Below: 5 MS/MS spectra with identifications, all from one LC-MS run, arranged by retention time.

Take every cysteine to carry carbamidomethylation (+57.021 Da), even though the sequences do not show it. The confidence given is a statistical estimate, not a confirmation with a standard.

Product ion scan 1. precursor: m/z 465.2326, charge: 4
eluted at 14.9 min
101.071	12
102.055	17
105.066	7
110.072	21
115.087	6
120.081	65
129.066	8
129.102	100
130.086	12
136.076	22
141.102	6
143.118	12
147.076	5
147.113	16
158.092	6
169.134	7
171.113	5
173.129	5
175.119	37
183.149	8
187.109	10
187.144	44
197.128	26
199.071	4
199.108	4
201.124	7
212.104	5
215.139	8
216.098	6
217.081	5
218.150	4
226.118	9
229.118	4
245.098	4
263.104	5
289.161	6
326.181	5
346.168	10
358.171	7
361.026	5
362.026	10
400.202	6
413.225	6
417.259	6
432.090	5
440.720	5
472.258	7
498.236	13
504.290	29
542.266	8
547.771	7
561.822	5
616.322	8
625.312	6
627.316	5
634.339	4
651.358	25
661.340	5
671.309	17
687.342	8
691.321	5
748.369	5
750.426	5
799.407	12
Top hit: KGGN[+0.9840]GSSKFDEVFSNKR
Chance of being right: 90%
Close rivals: none in contention
Molecular formula: C79H124N24O28
Fragment assignments: 120.081 immonium F; 175.119 y1; 504.290 y4; 651.358 y5; 102.055 immonium E; 226.118 b3-NH3; 358.171 b4; 158.092 y1-NH3; 417.259 y3; 326.181 y5++; 750.426 y6

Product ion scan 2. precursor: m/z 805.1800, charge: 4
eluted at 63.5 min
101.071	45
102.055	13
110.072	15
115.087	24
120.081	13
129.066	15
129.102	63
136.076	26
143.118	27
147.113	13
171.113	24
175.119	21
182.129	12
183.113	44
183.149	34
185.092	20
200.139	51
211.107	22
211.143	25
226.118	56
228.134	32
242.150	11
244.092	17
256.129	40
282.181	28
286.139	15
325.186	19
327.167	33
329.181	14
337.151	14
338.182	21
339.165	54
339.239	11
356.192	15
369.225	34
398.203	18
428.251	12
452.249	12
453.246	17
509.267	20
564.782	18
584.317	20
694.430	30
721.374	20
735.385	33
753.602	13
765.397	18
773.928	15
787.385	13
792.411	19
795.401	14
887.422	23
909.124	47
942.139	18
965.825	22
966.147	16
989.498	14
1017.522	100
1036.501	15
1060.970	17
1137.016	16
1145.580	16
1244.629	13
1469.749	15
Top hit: QVQLQQEAEPLKQVQPQVQPQAHSQPPR as its M+1 isotope
Chance of being right: 90%
Close rivals: none in contention
Molecular formula: C139H226N44O44
Fragment assignments: 1017.522 y9; 339.165 b3-NH3; 200.139 a2; 101.071 a1; 369.225 y3; 735.385 y13++; 228.134 b2; 211.107 b2-NH3; 175.119 y1; 338.182 b3-H2O; 509.267 y9++; 584.317 y5; 721.374 y6; 325.186 VQP internal; 792.411 y7; 564.782 y10-NH3++; 453.246 QVQP internal; 1145.580 y10; 1469.749 y13; 110.072 immonium H; 1036.501 b9-H2O; 356.192 b3; 102.055 immonium E; 452.249 b4-NH3; 339.239 PLK internal

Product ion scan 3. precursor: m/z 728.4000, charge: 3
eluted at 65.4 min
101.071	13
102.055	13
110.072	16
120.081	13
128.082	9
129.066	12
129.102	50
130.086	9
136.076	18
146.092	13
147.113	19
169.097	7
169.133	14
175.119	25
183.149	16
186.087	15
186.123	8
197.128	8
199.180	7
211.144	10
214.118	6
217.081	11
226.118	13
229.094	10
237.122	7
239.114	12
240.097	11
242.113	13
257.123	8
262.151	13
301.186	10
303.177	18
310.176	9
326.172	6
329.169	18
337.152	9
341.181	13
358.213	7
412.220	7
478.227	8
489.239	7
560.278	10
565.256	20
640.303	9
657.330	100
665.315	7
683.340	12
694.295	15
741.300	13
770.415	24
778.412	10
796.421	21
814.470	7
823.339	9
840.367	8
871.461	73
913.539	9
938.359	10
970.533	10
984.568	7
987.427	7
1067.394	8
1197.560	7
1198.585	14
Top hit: DKLKSELVANNVTLPAGEQR as its M+1 isotope
Chance of being right: 90%
Close rivals: none in contention
Molecular formula: C93H160N28O32
Fragment assignments: 657.330 y6; 871.461 y8; 175.119 y1; 770.415 y7; 329.169 y6++; 303.177 y2; 102.055 immonium E; 101.071 immonium Q; 226.118 b2-H2O; 560.278 y5; 970.533 y9; 640.303 y6-NH3; 913.539 b8; 814.470 b7; 984.568 b9; 489.239 y4

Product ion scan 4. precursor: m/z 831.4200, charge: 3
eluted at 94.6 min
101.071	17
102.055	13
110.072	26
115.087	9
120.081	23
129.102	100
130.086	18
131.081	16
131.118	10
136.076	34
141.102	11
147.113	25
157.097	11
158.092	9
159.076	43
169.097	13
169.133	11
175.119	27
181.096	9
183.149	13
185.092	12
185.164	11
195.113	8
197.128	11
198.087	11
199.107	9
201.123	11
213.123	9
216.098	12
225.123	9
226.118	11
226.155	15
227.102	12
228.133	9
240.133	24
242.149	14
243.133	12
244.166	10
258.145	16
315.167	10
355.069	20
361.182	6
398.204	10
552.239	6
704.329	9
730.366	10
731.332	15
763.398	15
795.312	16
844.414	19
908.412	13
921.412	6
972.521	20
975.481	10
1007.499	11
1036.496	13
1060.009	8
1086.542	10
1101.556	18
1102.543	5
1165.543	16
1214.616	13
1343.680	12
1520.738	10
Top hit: TGVGTGANSQVLEIEKLNETM[+15.9949]ER
Chance of being right: 90%
Close rivals: none in contention
Molecular formula: C102H174N30O40S
Fragment assignments: 159.076 b2; 175.119 y1; 240.133 b3-H2O; 844.414 y7-CH4SO; 1101.556 y9-CH4SO; 101.071 immonium Q; 1165.543 y9; 258.145 b3; 131.081 a2; 731.332 y6-CH4SO; 1214.616 b13; 908.412 y7; 102.055 immonium E; 1036.496 y8; 1343.680 y11-CH4SO; 216.098 GTG internal; 198.087 GTG-H2O internal; 398.204 b5-H2O; 1520.738 y12; 1086.542 b21-NH3++; 315.167 b4; 158.092 y1-NH3; 552.239 y4

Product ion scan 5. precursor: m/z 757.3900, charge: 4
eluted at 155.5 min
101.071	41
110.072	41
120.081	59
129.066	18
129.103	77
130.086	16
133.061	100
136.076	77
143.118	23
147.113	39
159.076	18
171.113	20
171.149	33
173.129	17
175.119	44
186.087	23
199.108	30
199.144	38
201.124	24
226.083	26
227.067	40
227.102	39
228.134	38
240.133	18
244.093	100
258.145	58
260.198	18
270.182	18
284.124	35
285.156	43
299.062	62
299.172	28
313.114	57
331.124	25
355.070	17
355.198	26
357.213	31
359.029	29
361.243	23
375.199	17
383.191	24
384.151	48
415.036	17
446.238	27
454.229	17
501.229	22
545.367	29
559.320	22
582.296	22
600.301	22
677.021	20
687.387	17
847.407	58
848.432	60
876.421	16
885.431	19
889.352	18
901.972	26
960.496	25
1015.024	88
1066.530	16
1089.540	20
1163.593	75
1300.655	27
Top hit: DQSAVVVQ[+0.9840]GLPEGVAFKHPENYDLATLK
Chance of being right: 95%
Close rivals: none in contention
Molecular formula: C136H212N34O44
Fragment assignments: 244.093 b2; 1015.024 y18++; 129.103 y1-H2O; 136.076 immonium Y; 1163.593 y10; 120.081 immonium F; 258.145 SAV internal; 313.114 b3-H2O; 384.151 b4-H2O; 110.072 immonium H; 101.071 immonium Q; 227.067 b2-NH3; 227.102 PE internal; 147.113 y1; 199.144 VV internal; 228.134 GVA internal; 284.124 PEG internal; 171.149 VV-CO internal; 357.213 SAVV internal; 199.108 PE-CO internal; 545.367 y5; 1300.655 y11; 226.083 b2-H2O; 901.972 y16++; 331.124 b3; 383.191 PEGV internal; 361.243 y3; 143.118 AV-CO internal; 600.301 b6; 582.296 y10++; 501.229 b5; 677.021 y18+++; 171.113 AV internal; 885.431 b9; 159.076 SA internal; 260.198 y2; 270.182 AVV internal; 240.133 SAV-H2O internal; 454.229 PEGVA internal; 1066.530 y9; 130.086 y1-NH3

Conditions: Species sampled: Homo sapiens. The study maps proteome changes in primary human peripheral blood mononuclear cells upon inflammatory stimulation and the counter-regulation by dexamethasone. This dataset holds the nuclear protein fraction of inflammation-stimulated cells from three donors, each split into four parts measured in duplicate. The protein sample was treated with trypsin for digestion. The data were collected using HCD fragmentation.